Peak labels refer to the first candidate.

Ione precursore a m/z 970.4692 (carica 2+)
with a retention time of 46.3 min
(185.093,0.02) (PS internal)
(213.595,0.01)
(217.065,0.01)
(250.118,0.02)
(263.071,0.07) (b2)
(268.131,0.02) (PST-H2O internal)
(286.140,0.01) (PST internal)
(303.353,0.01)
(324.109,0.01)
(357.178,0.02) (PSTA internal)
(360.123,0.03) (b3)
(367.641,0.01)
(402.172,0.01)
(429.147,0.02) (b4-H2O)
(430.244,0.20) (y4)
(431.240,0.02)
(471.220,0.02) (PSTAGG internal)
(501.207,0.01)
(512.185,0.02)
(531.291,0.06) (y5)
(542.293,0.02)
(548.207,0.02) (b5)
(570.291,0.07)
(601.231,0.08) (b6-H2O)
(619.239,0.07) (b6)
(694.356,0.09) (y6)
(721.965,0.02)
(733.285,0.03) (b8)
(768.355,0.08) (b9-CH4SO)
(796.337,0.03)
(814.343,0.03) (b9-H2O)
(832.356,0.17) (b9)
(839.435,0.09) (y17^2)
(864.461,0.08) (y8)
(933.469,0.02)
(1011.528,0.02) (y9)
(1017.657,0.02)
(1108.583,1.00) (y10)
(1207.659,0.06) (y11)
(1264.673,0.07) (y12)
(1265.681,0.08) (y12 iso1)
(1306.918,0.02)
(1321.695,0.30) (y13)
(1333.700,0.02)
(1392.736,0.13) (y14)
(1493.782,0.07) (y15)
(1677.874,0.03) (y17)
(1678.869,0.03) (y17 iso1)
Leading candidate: M[Oxidation]DPSTAGGVPFGLYTPASR, 99%
PTMs: oxidation on M1
Mass error: +4.8 ppm
Matched intensity: 89%
Protein match: E3 ubiquitin-protein ligase ZNRF1 (ZNRF1, Q8ND25)
Location: 59-77
Taxon: Homo sapiens
Neutral mass: 1938.924 Da

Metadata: Species sampled: Homo sapiens. Precursors were fragmented using HCD.